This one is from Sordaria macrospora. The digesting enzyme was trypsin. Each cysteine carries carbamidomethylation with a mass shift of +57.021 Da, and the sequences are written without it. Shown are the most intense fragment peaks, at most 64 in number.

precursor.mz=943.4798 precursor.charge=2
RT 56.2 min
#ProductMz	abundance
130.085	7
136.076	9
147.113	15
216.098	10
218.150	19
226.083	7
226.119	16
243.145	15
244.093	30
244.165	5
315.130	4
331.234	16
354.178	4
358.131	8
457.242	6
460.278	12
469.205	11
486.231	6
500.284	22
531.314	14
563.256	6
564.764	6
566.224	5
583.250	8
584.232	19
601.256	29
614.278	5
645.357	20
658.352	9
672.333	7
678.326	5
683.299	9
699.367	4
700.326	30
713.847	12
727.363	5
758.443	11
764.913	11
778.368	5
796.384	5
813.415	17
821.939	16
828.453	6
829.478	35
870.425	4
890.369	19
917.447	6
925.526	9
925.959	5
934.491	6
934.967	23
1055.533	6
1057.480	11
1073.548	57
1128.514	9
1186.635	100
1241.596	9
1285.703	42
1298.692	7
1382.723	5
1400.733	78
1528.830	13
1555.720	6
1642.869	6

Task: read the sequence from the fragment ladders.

Neutral precursor mass: 1884.945 Da, from m/z 943.4798 at charge 2+.

y series, read from the C-terminus, beginning at water plus a proton (19.018):
y1 147.113: +128.095 = K
y2 218.150: +71.037 = A
y3 331.234: +113.084 = L/I
y4 460.278: +129.044 = E
y5 531.314: +71.036 = A
y6 645.357: +114.043 = N
y7 758.443: +113.086 = L/I
y8 829.478: +71.035 = A
y10 1073.548: +244.070 = possibly D + E, or M(+15.99) + P
y11 1186.635: +113.087 = L/I
y12 1285.703: +99.068 = V
y13 1400.733: +115.030 = D
y14 1528.830: +128.097 = K
y15 1642.869: +114.039 = N
Final y -> MH+: 243.08 = possibly D + Q, or E + N, or G + W

b ladder from the N-terminus, baseline proton = 1.007:
b2 244.093: +243.086 = possibly D + Q, or E + N, or G + W
b3 358.131: +114.038 = N
b4 486.231: +128.100 = K
b5 601.256: +115.025 = D
b6 700.326: +99.070 = V
b7 813.415: +113.089 = L/I
b9 1057.480: +244.065 = possibly D + E
b10 1128.514: +71.034 = A
b11 1241.596: +113.082 = L/I
b ion 1555.720: +314.124 = possibly Q + W
Step from the final b ion to the whole peptide (MH+ - H2O): 312.22 = maybe R + R

These singly charged ions give only part of the sequence: {243.086}NKDVL{244.065}ALNAELAK. I and L are not distinguished.

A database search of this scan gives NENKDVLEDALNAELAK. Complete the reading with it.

Gap 243.086 -> NE (243.086)
Gap 244.065 -> ED (244.070)
Whole peptide: calculated 1884.943 Da, measured 1884.945.

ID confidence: 99%
Marked peaks:
mz,ion
147.113,y_1
218.150,y_2
331.234,y_3
460.278,y_4
531.314,y_5
645.357,y_6
758.443,y_7
829.478,y_8
1073.548,y_10
1186.635,y_11
1285.703,y_12
1400.733,y_13
1528.830,y_14
764.913,y_14 2+
1642.869,y_15
821.939,y_15 2+
244.093,b_2
358.131,b_3
486.231,b_4
601.256,b_5
700.326,b_6
813.415,b_7
1057.480,b_9
1128.514,b_10
564.764,b_10 2+
1241.596,b_11
678.326,b_12 2+
713.847,b_13 2+
1555.720,b_14
778.368,b_14 2+
870.425,b_16 2+
130.085,y_1-NH3
1055.533,y_10-H2O
1382.723,y_13-H2O
226.083,b_2-H2O
469.205,b_4-NH3
583.250,b_5-H2O
584.232,b_5-NH3
683.299,b_6-NH3
796.384,b_7-NH3
216.098,a_2
672.333,a_6
934.967,prec-NH3 2+
243.145,int NK
315.130,int NAE
457.242,int NKDV